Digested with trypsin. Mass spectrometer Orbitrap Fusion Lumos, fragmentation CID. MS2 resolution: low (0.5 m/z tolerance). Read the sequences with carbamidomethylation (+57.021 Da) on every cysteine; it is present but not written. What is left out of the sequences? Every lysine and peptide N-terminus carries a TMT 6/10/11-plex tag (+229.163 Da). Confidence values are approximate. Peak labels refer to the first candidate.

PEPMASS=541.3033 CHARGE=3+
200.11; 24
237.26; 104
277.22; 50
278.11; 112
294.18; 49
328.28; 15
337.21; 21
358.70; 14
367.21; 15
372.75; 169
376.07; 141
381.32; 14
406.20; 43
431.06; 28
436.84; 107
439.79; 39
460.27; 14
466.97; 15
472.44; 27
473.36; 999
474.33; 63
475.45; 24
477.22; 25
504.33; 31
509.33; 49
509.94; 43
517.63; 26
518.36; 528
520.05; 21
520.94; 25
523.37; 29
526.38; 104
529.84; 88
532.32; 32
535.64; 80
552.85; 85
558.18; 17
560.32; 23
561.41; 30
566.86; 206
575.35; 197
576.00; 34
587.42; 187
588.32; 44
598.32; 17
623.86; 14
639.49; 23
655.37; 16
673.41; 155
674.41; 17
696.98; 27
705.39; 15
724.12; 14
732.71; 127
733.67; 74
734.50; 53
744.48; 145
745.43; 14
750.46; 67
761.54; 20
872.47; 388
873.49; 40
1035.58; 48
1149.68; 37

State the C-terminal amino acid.
Lysine (K)

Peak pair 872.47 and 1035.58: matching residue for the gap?
A gap of 163.11 fits tyrosine (Y), residue mass 163.06.

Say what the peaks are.
237.26 is y2^2+ or b2^2+ | 294.18 is y3^2+ | 372.75 is b5^2+ | 436.84 is b6^2+ | 439.79 is y5^2+ | 473.36 is y2 | 474.33 is y2 isotope | 509.33 is b7-H2O^2+ | 518.36 is b7^2+ | 535.64 is precursor-H2O^3+ | 560.32 is b3 | 575.35 is y8^2+ or b8^2+ | 587.42 is y3 | 588.32 is y3 isotope | 673.41 is b4 | 674.41 is b4 isotope | 744.48 is b5 | 745.43 is b5 isotope | 750.46 is y4 | 872.47 is b6 | 873.49 is b6 isotope | 1035.58 is b7

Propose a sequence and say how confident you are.
NESLAQYNPK
ID confidence: confident
Also possible: none found

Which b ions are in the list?
b3, b4, b5, b6 and b7.